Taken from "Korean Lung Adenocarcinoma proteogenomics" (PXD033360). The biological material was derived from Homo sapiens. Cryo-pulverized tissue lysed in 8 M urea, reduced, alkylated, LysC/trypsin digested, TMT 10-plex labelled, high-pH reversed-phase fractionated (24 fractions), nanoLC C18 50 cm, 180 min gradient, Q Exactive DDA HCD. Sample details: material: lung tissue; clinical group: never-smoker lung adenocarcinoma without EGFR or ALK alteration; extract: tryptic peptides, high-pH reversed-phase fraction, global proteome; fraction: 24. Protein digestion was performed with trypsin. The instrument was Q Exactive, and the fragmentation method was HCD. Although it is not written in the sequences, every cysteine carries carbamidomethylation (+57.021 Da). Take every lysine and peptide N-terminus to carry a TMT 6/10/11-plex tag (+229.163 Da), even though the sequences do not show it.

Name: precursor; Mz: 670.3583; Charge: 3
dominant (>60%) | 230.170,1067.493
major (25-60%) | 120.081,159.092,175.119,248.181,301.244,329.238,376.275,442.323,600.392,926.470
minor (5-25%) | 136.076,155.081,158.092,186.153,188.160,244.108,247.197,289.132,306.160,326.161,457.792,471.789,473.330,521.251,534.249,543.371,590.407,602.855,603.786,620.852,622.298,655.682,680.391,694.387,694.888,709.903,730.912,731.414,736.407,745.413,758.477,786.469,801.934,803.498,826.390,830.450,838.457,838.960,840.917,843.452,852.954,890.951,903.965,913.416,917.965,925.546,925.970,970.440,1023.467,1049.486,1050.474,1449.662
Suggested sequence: VLTGWRPGSGFTNTMR
Confidence: 0.99
Next best: none close
Calculated monoisotopic mass: 2008.0516 Da
Precursor error: +0.8 ppm
Cleavages seen: 15 of 15
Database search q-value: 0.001
Organism: Homo sapiens
Neutral mass: 2008.053 Da
Specificity: one end was not made by the enzyme
Interpreted peaks: y1 175.12, y2 306.16, y4 521.25, y5 622.30, y7 826.39, y8 913.42, y9 970.44, y10 1067.49, y10^2 534.25, y15^2 840.92, b1 329.24, b2 442.32, b3 543.37, b4 600.39, b5 786.47, b6^2 471.79, b10^2 620.85, b11^2 694.39, b13^2 801.93, y1-NH3 158.09, y2-NH3 289.13, y10-H2O 1049.49, y10-NH3 1050.47, y11-NH3^2 603.79, y13-NH3 1449.66, b6-NH3 925.55, b14-H2O^2 843.45, a1 301.24, a5 758.48, int(PG) 155.08, int(GW) 244.11, immonium F 120.08, immonium W 159.09, cleaved tag 230.17, b11^2 iso1 694.89